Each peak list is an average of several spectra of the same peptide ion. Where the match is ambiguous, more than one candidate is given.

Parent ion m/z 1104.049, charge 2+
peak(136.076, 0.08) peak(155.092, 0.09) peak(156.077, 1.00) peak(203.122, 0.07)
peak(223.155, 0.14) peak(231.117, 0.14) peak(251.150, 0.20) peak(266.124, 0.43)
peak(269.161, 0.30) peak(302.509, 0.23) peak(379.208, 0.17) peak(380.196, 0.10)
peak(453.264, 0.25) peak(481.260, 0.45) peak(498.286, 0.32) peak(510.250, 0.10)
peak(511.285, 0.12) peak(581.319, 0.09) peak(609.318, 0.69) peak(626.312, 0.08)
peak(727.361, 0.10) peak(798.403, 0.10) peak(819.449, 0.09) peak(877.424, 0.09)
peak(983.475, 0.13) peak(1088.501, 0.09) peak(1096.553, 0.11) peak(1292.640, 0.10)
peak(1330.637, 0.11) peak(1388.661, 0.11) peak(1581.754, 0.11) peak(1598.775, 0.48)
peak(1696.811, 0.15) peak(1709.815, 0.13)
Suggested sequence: VMIHQPLGGYQGQATDIEIH, probability 99%
Chemical formula: C97H151N27O30S
Calculated monoisotopic mass: 2206.0841 Da
Bond coverage: 12 of 19
Protein match: ATP-dependent Clp protease proteolytic subunit (clpP, P0A6G7)
Taxon: Escherichia coli
Stretches of unproven order: V1-M2, I3-H4, P6-L7, G8-Y10, G12-Q13, I17-E18
What each peak is: Y immonium at 136.076, y(1) at 156.077, a(2) at 203.122, b(2) at 231.117, y(2)-18 at 251.150, int HQ at 266.124, y(2) at 269.161, int IHQ at 379.208, y(3)-18 at 380.196, a(4) at 453.264, b(4) at 481.260, int MIHQ at 510.250, y(4) at 511.285, a(5) at 581.319, b(5) at 609.318, y(5) at 626.312, y(6) at 727.361, y(7) at 798.403, b(7) at 819.449, y(9) at 983.475, b(10) at 1096.553, y(13) at 1388.661, b(15) at 1581.754, y(15) at 1598.775, b(16) at 1696.811, y(16)-17 at 1709.815

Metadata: Sample from Escherichia coli. For these spectra the fragmentation method was HCD.